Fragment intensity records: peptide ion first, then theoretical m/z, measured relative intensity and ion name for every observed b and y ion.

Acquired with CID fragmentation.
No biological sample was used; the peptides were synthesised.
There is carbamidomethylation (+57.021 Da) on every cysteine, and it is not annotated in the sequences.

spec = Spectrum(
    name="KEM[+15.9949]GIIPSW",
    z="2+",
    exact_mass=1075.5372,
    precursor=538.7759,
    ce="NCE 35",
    peaks=[(205.097, 51, "y1"), (258.145, 1, "b2"), (288.147, 1, "b5^2+"), (292.129, 27, "y2"), (389.182, 920, "y3"), (393.215, 6, "b7^2+"), (405.180, 5, "b3"), (436.731, 8, "b8^2+"), (462.202, 2, "b4"), (502.266, 333, "y4"), (575.286, 333, "b5"), (615.350, 1, "y5"), (672.372, 5, "y6"), (688.370, 999, "b6"), (785.423, 9, "b7"), (819.407, 3, "y7"), (872.455, 81, "b8"), (948.450, 1, "y8")]
)

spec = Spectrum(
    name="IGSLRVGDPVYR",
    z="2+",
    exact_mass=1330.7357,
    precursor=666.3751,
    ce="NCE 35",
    peaks=[(258.145, 2, "b3"), (338.182, 5, "y2"), (342.214, 1, "b7^2+"), (371.229, 1, "b4"), (403.214, 1, "y7^2+"), (437.251, 1, "y3"), (448.253, 1, "b9^2+"), (481.264, 2, "y8^2+"), (497.788, 1, "b10^2+"), (527.330, 13, "b5"), (534.303, 999, "y4"), (537.806, 3, "y9^2+"), (579.319, 3, "b11^2+"), (581.322, 5, "y10^2+"), (626.398, 5, "b6"), (649.330, 17, "y5"), (683.420, 2, "b7"), (706.352, 11, "y6"), (798.447, 959, "b8"), (805.420, 20, "y7"), (895.500, 2, "b9"), (961.521, 1, "y8"), (994.568, 20, "b10"), (1074.605, 1, "y9"), (1157.631, 21, "b11"), (1218.659, 1, "y11")]
)

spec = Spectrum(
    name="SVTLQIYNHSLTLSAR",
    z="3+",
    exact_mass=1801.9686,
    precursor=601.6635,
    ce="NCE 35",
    peaks=[(175.119, 27, "y1"), (187.108, 43, "b2"), (246.156, 39, "y2"), (274.164, 26, "y5^2+"), (288.155, 70, "b3"), (333.188, 52, "y3"), (374.222, 26, "y7^2+"), (401.239, 32, "b4"), (446.272, 164, "y4"), (499.773, 69, "y9^2+"), (528.777, 83, "b9^2+"), (529.298, 63, "b5"), (547.320, 417, "y5"), (572.293, 213, "b10^2+"), (581.304, 176, "y10^2+"), (628.835, 121, "b11^2+"), (637.846, 156, "y11^2+"), (642.382, 71, "b6"), (660.404, 44, "y6"), (679.359, 133, "b12^2+"), (701.875, 217, "y12^2+"), (735.901, 39, "b13^2+"), (747.436, 99, "y7"), (758.418, 186, "y13^2+"), (779.417, 68, "b14^2+"), (805.445, 36, "b7"), (808.941, 999, "y14^2+"), (858.476, 11, "y15^2+"), (884.495, 11, "y8"), (919.488, 5, "b8"), (1056.547, 9, "b9"), (1143.579, 11, "b10"), (1161.601, 1, "y10"), (1256.663, 13, "b11"), (1274.685, 1, "y11")]
)

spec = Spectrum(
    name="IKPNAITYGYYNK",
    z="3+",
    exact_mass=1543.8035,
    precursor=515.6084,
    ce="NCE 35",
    peaks=[(147.113, 4, "y1"), (227.145, 2, "b4^2+"), (242.186, 141, "b2"), (261.156, 29, "y2"), (294.145, 64, "y4^2+"), (319.205, 255, "b6^2+"), (322.656, 82, "y5^2+"), (339.239, 17, "b3"), (369.729, 260, "b7^2+"), (404.187, 655, "y6^2+"), (424.219, 159, "y3"), (451.261, 365, "b8^2+"), (453.282, 4, "b4"), (454.711, 499, "y7^2+"), (479.771, 213, "b9^2+"), (524.319, 154, "b5"), (561.303, 74, "b10^2+"), (587.282, 225, "y4"), (637.403, 359, "b6"), (642.835, 65, "b11^2+"), (644.304, 999, "y5"), (652.320, 659, "y11^2+"), (699.856, 176, "b12^2+"), (716.367, 39, "y12^2+"), (738.451, 306, "b7"), (807.367, 442, "y6"), (901.514, 54, "b8"), (908.415, 617, "y7"), (958.536, 16, "b9"), (1021.499, 2, "y8"), (1092.536, 9, "y9")]
)

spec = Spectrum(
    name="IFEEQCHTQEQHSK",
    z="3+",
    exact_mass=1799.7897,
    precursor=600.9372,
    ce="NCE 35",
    peaks=[(186.106, 3, "y3^2+"), (234.145, 177, "y2"), (250.135, 9, "y4^2+"), (261.160, 999, "b2"), (371.204, 40, "y3"), (378.685, 12, "y6^2+"), (390.202, 162, "b3"), (429.209, 69, "y7^2+"), (472.700, 32, "b7^2+"), (497.739, 123, "y8^2+"), (499.262, 72, "y4"), (519.245, 121, "b4"), (523.224, 64, "b8^2+"), (577.754, 491, "y9^2+"), (587.253, 70, "b9^2+"), (628.305, 83, "y5"), (641.783, 483, "y10^2+"), (647.304, 62, "b5"), (651.775, 86, "b10^2+"), (715.804, 7, "b11^2+"), (756.363, 50, "y6"), (784.333, 117, "b12^2+"), (807.334, 33, "b6"), (827.849, 85, "b13^2+"), (857.411, 72, "y7"), (944.393, 33, "b7"), (994.470, 22, "y8"), (1045.441, 12, "b8"), (1154.501, 11, "y9"), (1173.499, 9, "b9")]
)

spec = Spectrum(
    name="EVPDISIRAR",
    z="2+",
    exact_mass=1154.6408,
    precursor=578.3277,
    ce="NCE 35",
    peaks=[(175.119, 16, "y1"), (229.118, 16, "b2"), (246.156, 26, "y2"), (301.690, 24, "y5^2+"), (326.171, 18, "b3"), (358.232, 999, "y6^2+"), (402.257, 13, "y3"), (415.746, 19, "y7^2+"), (441.198, 7, "b4"), (455.753, 175, "b8^2+"), (464.272, 945, "y8^2+"), (513.806, 641, "y9^2+"), (515.341, 32, "y4"), (554.282, 19, "b5"), (602.373, 51, "y5"), (641.314, 2, "b6"), (715.457, 51, "y6"), (754.398, 6, "b7"), (830.484, 21, "y7"), (910.499, 71, "b8"), (927.537, 76, "y8"), (981.536, 39, "b9"), (1026.605, 1, "y9")]
)

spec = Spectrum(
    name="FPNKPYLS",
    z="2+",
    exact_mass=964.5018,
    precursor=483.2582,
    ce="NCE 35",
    peaks=[(219.134, 34, "y2"), (244.137, 4, "b4^2+"), (245.128, 83, "b2"), (292.663, 1, "b5^2+"), (359.171, 24, "b3"), (361.198, 6, "y6^2+"), (374.195, 58, "b6^2+"), (382.197, 8, "y3"), (409.724, 999, "y7^2+"), (430.737, 843, "b7^2+"), (487.266, 9, "b4"), (584.319, 9, "b5"), (607.345, 36, "y5"), (721.388, 331, "y6"), (747.382, 115, "b6"), (818.441, 113, "y7"), (860.466, 183, "b7")]
)